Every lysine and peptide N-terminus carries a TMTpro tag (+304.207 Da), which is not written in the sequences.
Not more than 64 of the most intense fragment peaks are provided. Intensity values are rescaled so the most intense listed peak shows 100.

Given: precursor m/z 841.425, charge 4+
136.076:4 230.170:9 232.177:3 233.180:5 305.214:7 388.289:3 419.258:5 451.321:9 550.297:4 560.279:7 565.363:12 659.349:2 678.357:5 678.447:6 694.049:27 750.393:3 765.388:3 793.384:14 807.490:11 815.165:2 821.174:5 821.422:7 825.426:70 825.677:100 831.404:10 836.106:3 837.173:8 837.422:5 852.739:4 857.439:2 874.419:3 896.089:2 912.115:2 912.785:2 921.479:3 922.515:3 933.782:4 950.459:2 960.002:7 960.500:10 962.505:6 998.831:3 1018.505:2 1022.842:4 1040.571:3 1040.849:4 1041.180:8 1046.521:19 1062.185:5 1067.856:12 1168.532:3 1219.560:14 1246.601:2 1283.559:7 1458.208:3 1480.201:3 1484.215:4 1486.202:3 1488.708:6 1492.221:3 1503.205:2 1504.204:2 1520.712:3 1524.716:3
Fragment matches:
451.321  y1+ +K
565.363  y2+ +N
678.447  y3+ +I
807.490  y4+ +E
922.515  y5+ +D
1040.571  y11++
694.049  y11+++
857.439  y15+++
419.258  b1+ +N
550.297  b2+ +M
678.357  b3+ +Q
793.384  b4+ +D
1168.532  b7+ +M(ox)VE
1283.559  b8+ +D
852.739  b15+++
1219.560  b8-CH4SO+
765.388  a4+
825.426  precursor-CH4SO++++
837.173  precursor-NH3++++
136.076  Imm-Y
305.214  tag ion
825.677  precursor-CH4SO++++ isotope
837.422  precursor-NH3++++ isotope
Suggested sequence: NMQDM(ox)VEDYRNKYEDEINK
Conf.: very strong
Next best: none
Modifications: oxidation on M5; Theoretical neutral mass: 3361.6740 Da; Matched intensity: 63%; Observed mass: 3361.671 Da; Stretches of unproven order: M5-E7, Y9-E14

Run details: The sample derives from Mus musculus. Sample conditions: extract: streptavidin-enriched biotinylated proteins; fraction: fraction 3. Proteins were subjected to digestion with trypsin. Fragmentation by HCD.